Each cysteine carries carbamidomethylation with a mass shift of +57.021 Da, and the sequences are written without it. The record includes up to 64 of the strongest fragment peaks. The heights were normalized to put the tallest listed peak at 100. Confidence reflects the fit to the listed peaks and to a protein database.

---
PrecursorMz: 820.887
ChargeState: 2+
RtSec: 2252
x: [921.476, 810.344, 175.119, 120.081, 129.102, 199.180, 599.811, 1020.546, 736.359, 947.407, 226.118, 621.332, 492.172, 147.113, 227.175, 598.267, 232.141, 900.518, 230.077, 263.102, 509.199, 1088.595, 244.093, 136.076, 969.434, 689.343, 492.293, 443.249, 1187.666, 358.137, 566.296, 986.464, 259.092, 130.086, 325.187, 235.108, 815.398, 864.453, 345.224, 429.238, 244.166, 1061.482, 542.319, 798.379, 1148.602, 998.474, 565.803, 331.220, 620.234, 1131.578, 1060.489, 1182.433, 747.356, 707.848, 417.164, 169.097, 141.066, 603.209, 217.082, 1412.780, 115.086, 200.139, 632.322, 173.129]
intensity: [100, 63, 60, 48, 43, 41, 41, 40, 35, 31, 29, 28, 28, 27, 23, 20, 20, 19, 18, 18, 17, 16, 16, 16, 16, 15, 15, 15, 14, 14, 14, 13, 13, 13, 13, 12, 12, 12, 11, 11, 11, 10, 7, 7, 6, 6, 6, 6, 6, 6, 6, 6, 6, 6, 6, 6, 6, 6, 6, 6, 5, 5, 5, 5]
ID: FDNDQVGKDEFLGR isolated at M+1, 90%
Modified residues: none
Monoisotopic mass: 1638.7638 Da
Backbone bonds with an ion: 12 of 13
Protein's organism: Homo sapiens
Order taken from the database: F1-D2
Peak labels:
imm. F: 120.081
y1: 175.119
int(DN): 230.077
y2: 232.141
a2: 235.108
int(DQ): 244.093
b2: 263.102
y3: 345.224
int(NDQ): 358.137
b4: 492.172
y4: 492.293
y10-H2O^2: 565.803
y10-NH3^2: 566.296
b5-NH3: 603.209
b5: 620.234
y5: 621.332
y11^2: 632.322
y12^2: 689.343
y6: 736.359
y7: 864.453
y8: 921.476
y9: 1020.546
y10-NH3: 1131.578
y10: 1148.602

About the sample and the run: The sample under study is from Homo sapiens. The peptide ions were fragmented by HCD.